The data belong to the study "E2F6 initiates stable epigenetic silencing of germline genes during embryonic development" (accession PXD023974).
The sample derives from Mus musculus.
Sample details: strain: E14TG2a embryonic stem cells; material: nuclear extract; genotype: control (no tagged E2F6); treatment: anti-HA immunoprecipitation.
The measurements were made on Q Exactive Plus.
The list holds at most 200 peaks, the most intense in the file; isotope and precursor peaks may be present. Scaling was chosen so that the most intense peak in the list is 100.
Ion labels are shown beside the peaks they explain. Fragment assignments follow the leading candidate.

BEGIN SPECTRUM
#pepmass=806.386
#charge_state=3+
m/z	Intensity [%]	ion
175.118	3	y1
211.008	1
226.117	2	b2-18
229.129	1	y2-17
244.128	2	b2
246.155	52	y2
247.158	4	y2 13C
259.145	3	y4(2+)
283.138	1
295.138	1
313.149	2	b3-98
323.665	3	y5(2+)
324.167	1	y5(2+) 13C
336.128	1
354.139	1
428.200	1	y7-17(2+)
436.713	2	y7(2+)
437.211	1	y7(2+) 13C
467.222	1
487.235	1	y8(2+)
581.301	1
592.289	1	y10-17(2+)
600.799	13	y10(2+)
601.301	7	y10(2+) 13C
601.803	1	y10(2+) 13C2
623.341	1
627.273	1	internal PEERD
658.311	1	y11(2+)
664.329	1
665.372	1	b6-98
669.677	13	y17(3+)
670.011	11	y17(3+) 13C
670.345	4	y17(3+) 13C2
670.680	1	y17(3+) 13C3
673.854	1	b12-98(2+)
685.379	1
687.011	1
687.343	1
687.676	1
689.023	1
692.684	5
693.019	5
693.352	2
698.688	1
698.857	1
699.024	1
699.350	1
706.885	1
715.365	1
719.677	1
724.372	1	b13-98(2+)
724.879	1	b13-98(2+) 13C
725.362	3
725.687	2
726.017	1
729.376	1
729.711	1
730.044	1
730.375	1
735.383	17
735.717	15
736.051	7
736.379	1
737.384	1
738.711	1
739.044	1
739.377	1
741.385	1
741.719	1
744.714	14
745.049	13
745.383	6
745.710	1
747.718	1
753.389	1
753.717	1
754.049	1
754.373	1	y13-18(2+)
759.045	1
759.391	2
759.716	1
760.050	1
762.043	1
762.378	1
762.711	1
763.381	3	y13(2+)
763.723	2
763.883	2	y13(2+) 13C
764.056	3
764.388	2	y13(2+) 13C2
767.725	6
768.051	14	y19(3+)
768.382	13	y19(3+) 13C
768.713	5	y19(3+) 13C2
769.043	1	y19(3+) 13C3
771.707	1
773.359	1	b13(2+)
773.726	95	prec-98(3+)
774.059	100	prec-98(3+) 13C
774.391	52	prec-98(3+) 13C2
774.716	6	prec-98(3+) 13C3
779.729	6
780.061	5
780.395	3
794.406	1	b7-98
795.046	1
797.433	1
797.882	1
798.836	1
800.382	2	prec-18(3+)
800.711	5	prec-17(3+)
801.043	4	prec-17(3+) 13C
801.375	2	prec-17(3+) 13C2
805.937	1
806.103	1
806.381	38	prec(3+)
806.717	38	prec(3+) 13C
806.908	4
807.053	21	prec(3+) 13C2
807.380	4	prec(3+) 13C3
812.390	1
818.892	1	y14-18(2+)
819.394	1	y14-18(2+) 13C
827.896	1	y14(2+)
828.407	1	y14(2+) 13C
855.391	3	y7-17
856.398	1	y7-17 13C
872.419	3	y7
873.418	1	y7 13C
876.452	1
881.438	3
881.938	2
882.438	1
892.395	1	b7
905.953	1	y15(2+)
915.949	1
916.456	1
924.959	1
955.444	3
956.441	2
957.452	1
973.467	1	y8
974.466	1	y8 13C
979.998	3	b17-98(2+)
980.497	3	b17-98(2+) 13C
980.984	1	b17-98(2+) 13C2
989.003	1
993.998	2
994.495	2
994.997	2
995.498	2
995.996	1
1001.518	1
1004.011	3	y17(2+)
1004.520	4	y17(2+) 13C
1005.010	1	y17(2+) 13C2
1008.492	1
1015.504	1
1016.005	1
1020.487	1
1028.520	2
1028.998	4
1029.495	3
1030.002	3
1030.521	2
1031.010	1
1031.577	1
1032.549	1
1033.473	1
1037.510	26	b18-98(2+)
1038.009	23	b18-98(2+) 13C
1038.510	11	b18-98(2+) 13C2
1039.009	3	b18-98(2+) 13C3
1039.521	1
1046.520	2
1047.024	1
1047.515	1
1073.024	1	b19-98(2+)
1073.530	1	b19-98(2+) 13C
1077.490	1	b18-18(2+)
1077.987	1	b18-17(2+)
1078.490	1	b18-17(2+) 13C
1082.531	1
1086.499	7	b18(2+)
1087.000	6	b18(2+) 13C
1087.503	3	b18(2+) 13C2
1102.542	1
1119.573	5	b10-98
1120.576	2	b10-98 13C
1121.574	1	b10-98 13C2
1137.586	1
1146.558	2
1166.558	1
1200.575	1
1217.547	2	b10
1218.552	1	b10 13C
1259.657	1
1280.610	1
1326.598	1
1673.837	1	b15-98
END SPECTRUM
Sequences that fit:
* DKS[Phospho]PVREPIDNLTPEERDAR: 99%
PTMs: phosphorylation on S3
Theoretical neutral mass: 2416.1384 Da
Bonds covered: 14 of 19
Protein: RNA-binding protein 39 (Rbm39, Q8VH51)
Position in protein: 134-153
Protein's organism: Mus musculus
Measured neutral mass: 2416.136 Da
Order not shown by the fragments: P4-V5, P8-I9, N11-L12, P14-E15, R17-D18